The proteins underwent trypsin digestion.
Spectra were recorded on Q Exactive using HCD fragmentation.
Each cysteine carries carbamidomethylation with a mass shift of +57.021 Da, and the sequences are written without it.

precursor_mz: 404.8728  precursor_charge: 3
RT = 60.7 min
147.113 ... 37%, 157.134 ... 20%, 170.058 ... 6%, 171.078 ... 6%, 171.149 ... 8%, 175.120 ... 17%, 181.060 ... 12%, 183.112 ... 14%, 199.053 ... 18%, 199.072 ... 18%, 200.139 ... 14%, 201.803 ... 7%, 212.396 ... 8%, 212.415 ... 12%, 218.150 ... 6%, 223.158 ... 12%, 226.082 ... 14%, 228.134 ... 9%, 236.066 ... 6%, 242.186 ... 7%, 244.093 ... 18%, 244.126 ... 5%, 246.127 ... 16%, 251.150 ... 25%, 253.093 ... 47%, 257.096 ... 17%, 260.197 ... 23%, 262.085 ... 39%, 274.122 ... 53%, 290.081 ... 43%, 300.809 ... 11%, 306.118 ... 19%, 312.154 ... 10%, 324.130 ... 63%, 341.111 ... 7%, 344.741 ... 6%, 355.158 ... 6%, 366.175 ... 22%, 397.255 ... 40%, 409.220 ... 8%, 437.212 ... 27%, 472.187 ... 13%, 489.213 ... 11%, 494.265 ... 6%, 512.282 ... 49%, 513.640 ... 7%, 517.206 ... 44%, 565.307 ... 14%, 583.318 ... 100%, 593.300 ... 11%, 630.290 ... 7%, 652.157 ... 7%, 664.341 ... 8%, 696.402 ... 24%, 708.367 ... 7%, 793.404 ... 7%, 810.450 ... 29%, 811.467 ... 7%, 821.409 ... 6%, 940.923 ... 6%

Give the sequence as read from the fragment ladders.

The 3+ precursor at m/z 404.8728 corresponds to a neutral mass of 1211.597 Da.

Reading from the C-terminal end, the y series starts at water plus a proton (19.018):
y1 147.113: +128.095 = K
y2 260.197: +113.084 = L/I
y3 397.255: +137.058 = H
y4 512.282: +115.027 = perhaps D
y5 583.318: +71.036 = A
y6 696.402: +113.084 = L/I
y7 810.450: +114.048 = N
Final y -> MH+: 402.15 = a gap, left open

The b series goes from the N-terminus, and its starting value is a proton (1.007):
b2 274.122: +273.115 = a gap consistent with C(+57.02) + L/I, or S + W
b4 517.206: +243.084 = a gap consistent with D + Q, or E + N, or G + W
b5 630.290: +113.084 = L/I

Between the cleavages of b 274.122 and y 810.450, by the precursor mass: 129.04 = E

So far the sequence reads (273.115 Da)ENLA(115.027 Da)HLK, with masses in place of the unread parts. Read L as L or I.

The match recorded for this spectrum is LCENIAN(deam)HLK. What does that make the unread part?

273.115 Da is LC(cam), whose residues add up to 273.115.
115.027 Da is N(deam), whose residues add up to 115.027.
The peptide's calculated mass is 1211.597 Da.

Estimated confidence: secure
Assignments:
147.113,y1
260.197,y2
397.255,y3
512.282,y4
583.318,y5
696.402,y6
810.450,y7
274.122,b2
517.206,b4
630.290,b5
242.186,y2-18
246.127,a2
489.213,a4
324.130,AN(deam)H internal
366.175,N(deam)HL internal
437.212,IAN(deam)H internal